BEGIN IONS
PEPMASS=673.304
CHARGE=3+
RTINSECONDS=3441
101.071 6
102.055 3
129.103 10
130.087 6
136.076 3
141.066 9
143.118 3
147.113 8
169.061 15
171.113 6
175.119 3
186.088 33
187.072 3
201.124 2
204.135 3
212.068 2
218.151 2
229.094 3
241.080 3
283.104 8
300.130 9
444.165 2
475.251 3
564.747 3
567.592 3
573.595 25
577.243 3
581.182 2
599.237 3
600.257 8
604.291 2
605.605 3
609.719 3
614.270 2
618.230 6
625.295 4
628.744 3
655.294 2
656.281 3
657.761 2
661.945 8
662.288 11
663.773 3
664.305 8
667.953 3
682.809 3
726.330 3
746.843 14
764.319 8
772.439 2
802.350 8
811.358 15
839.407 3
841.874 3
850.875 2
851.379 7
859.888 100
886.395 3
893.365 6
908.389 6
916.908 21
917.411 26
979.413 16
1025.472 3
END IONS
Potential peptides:
* ANNPEQN[Deamidated]RLSEC[Carbamidomethyl]EEQAK	0.90
* ANNPEQ[Deamidated]NRLSEC[Carbamidomethyl]EEQAK	0.05
Too few site-determining ions to place the modification firmly.
Bond coverage: 12 of 16
From protein: Staphylococcal nuclease domain-containing protein 1 (SND1, Q7KZF4)
Position in protein: 141-157
Species: Homo sapiens
Stretches of unproven order: A1-N2, R8-S10, E14-Q15
Assignments, taking the likeliest candidate:
y14(2+)	859.888
b2	186.088
y15(2+) isotope	917.411
y14(3+)	573.595
y15(2+)	916.908
y13(2+)	811.358
b2-NH3	169.061
y12(2+)	746.843
y1-H2O	129.103
b3	300.130
y13-H2O(2+)	802.350
b3-NH3	283.104
y6	764.319
y1	147.113
y14-NH3(2+)	851.379
b8-NH3	908.389
imm(Q)	101.071
y7	893.365
y1-NH3	130.087
y10(2+)	625.295
y11(2+)	682.809
NN internal	229.094
imm(E)	102.055
y4	475.251
y2	218.151
y14-H2O(2+)	850.875
y2-NH3	201.124
y5	604.291

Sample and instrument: Species: Homo sapiens. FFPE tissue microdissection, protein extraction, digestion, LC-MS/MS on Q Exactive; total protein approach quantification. Conditions of this sample: material: colorectal tissue, microdissected cells (FFPE); clinical group: adenoma. The peptides come from proteins digested with trypsin. Peptide fragmentation: HCD.